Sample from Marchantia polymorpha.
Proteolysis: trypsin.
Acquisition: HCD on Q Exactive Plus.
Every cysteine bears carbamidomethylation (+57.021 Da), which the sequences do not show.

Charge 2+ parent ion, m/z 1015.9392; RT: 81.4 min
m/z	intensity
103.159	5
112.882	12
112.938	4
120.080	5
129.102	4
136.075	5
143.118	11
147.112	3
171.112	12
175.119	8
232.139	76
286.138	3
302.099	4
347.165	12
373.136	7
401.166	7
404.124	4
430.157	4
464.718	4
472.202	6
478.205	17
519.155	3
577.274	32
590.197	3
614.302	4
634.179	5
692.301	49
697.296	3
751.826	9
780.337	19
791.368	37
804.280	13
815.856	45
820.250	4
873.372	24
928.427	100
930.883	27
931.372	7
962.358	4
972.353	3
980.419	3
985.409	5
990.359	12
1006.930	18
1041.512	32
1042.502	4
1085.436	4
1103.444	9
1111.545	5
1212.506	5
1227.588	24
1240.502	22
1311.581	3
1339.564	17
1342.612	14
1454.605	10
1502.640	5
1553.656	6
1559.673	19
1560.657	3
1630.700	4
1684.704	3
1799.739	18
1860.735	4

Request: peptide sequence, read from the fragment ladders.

In neutral form, the 2+ precursor at m/z 1015.9392 has a mass of 2029.864 Da.

y series, C-terminal residue first, counted from water plus a proton (19.018):
y1 175.119: +156.101 = R
y2 232.139: +57.020 = G
y3 347.165: +115.026 = D
y4 478.205: +131.040 = M
y5 577.274: +99.069 = V
y6 692.301: +115.027 = D
y7 791.368: +99.067 = V
y8 928.427: +137.059 = H
y9 1041.512: +113.085 = L/I
y10 1227.588: +186.076 = W
y11 1342.612: +115.024 = D
y12 1502.640: +160.028 = C(+57.02)
y13 1559.673: +57.033 = G
y14 1630.700: +71.027 = A
MH+ - last y ion: 400.17 = unidentified residues

For the b series, read from the N-terminus and start from a proton (1.007):
b2 171.112: +170.105 = a gap (could be A + V, or G + L/I, in either order)
b3 286.138: +115.026 = D
b4 401.166: +115.028 = D
b5 472.202: +71.036 = A
b? 804.280: +332.078 = unidentified residues
b? 990.359: +186.079 = W
b? 1103.444: +113.085 = L/I
b? 1240.502: +137.058 = H
b? 1339.564: +99.062 = V
b? 1454.605: +115.041 = D
b? 1553.656: +99.051 = V
b? 1684.704: +131.048 = M
b? 1799.739: +115.035 = D
Beyond the last b ion, up to the whole peptide (MH+, less water): 213.12 = a gap (could be G + R, or N + V, in either order)

Together the steps give [170.105 Da]DDAGCDWLHVDVMDGR, with each open stretch written as its mass. Leu and Ile weigh the same, so both are written L.

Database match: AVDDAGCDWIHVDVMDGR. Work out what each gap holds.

- AV: calculated 170.106, observed 170.105
Its calculated mass is 2029.862 Da, and the precursor gives 2029.864.

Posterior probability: 0.99
Labelled peaks: 928.427 [y8], 232.139 [y2], 692.301 [y6], 815.856 [y14^2+], 791.368 [y7], 577.274 [y5], 1041.512 [y9], 930.883 [y16^2+], 1227.588 [y10], 873.372 [y15^2+], 1240.502 [b11], 780.337 [y13^2+], 1559.673 [y13], 1006.930 [precursor-H2O^2+], 1799.739 [b16], 478.205 [y4], 1339.564 [b12], 1342.612 [y11], 804.280 [b8], 347.165 [y3], 990.359 [b9], 171.112 [b2], 143.118 [a2], 1454.605 [b13], 1103.444 [b10], 751.826 [y12^2+], 175.119 [y1], 401.166 [b4], 1553.656 [b14], 472.202 [b5], 1212.506 [a11], 1502.640 [y12], 302.099 [internal-DDA], 404.124 [internal-DAGC], 1085.436 [b10-H2O], 1630.700 [y14], 962.358 [a9], 614.302 [y10^2+], 1684.704 [b15], 980.419 [y17^2+], 1311.581 [a12], 286.138 [b3], 972.353 [b9-H2O]